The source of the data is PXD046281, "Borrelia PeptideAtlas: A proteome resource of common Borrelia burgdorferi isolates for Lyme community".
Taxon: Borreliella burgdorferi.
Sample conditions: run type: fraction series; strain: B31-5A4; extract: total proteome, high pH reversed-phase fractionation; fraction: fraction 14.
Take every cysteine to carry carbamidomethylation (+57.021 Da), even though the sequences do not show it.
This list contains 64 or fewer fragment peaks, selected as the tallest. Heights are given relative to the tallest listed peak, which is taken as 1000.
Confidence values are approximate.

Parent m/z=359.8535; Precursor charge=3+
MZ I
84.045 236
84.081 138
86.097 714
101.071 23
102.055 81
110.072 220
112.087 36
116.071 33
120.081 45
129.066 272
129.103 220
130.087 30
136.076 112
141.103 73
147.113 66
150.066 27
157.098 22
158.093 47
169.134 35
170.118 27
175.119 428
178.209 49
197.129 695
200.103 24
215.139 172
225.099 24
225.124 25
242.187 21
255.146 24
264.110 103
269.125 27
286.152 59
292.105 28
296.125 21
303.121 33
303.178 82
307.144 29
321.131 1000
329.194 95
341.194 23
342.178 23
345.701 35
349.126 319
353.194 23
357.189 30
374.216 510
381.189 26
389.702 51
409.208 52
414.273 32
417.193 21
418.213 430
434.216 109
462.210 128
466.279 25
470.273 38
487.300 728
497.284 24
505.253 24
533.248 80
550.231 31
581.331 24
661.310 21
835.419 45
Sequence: KN(+0.98)MSIEAQR
Assignment confidence: likely, 75%
Alternative assignments: KN(+0.98)MSEIAQR [long shot, 10%]; KNMSIEAQR via the M+1 peak [long shot, 5%]
Measured neutral mass: 1076.539 Da
Peak labels for the leading candidate: 86.10 -> Imm-L/I, 374.22 -> y3, 175.12 -> y1, 84.05 -> Imm-E-H2O, 84.08 -> Imm-K-NH3, 462.21 -> b4, 303.18 -> y2, 102.06 -> Imm-E, 286.15 -> y2-NH3, 409.21 -> y7-NH3^2, 158.09 -> y1-NH3, 112.09 -> Imm-R-NH3, 357.19 -> y3-NH3, 101.07 -> Imm-Q